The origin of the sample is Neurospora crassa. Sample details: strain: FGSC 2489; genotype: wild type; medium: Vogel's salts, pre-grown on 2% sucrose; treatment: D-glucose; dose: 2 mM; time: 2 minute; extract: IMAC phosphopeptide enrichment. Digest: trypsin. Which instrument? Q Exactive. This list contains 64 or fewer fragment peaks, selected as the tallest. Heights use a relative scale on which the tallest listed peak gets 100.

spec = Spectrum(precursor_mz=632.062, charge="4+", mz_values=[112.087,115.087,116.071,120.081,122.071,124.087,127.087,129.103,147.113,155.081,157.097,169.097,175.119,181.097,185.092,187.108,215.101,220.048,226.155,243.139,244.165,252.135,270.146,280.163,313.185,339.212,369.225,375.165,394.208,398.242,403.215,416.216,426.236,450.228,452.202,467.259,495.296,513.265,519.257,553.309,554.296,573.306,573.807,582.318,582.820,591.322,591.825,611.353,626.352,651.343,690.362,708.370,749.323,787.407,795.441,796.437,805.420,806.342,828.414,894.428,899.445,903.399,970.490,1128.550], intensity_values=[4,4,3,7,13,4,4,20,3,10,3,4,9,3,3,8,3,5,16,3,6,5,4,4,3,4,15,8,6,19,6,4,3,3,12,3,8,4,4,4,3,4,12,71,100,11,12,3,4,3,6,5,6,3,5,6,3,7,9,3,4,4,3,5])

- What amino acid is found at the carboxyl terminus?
  Lysine (K)

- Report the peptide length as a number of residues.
  26 residues.

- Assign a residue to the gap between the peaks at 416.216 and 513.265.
  gap=97.049; residue=proline (P); residue mass=97.053

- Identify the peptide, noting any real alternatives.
  KAESPLSDAAASPKPTAPGPSS(ph)PGPK (highly likely, 85%) or KAESPLSDAAASPKPTAPGPS(ph)SPGPK (less likely, 10%)

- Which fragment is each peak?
  129.103 is y1-H2O | 398.242 is y4 | 226.155 is y2-H2O | 452.202 is y9++ | 828.414 is b8 | 375.165 is y7++ | 495.296 is int(PKPTA) | 806.342 is y8 | 749.323 is y7 | 403.215 is y9-H3PO4++ | 244.165 is y2 | 252.135 is int(PGP) | 708.370 is y8-H3PO4 | 1128.550 is b12 | 416.216 is b4 | 270.146 is int(PTA) | 519.257 is y16+++ | 626.352 is b6 | 899.445 is b9 | 513.265 is b5 | 903.399 is y9 | 467.259 is y5-H3PO4 | 450.228 is b9++ | 554.296 is y6-H3PO4 | 970.490 is b10 | 147.113 is y1 | 313.185 is int(SPK) | 651.343 is y7-H3PO4 | 805.420 is y9-H3PO4

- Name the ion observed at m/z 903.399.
  The peak at m/z 903.399 belongs to y9, i.e. the last 9 residues (PGPSSPGPK), charge 1+.